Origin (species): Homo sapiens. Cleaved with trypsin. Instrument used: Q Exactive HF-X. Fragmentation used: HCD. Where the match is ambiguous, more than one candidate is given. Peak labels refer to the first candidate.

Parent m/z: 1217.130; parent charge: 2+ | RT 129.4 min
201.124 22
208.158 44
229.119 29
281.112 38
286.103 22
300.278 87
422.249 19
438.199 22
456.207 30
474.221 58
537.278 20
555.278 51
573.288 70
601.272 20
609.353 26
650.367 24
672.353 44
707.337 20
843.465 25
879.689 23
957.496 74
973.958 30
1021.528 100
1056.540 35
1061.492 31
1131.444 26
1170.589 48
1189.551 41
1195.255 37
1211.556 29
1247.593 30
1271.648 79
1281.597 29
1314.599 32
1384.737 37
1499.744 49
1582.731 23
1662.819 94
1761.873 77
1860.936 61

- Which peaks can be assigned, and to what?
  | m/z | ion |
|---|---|
| 201.124 | int(TV) |
| 229.119 | int(DI) |
| 286.103 | b3-H2O |
| 456.207 | b5-H2O |
| 474.221 | b5 |
| 555.278 | b6-H2O |
| 573.288 | b6 |
| 609.353 | y5 |
| 672.353 | b7 |
| 843.465 | y7 |
| 957.496 | y8 |
| 1170.589 | y10 |
| 1271.648 | y11 |
| 1384.737 | y12 |
| 1499.744 | y13 |
| 1662.819 | y14 |
| 1761.873 | y15 |
| 1860.936 | y16 |

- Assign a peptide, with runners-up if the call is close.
  - DSTVAVVVYDITNVNSFQQTTK(+4) | 0.99

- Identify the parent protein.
  Ras-related protein Rab-6A (RAB6A, P20340), residues 85 to 106.

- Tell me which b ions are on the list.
  b5, b6 and b7.

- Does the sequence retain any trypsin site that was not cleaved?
  Count: 0.

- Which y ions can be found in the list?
  y5, y7, y8, y10, y11, y12, y13, y14, y15 and y16.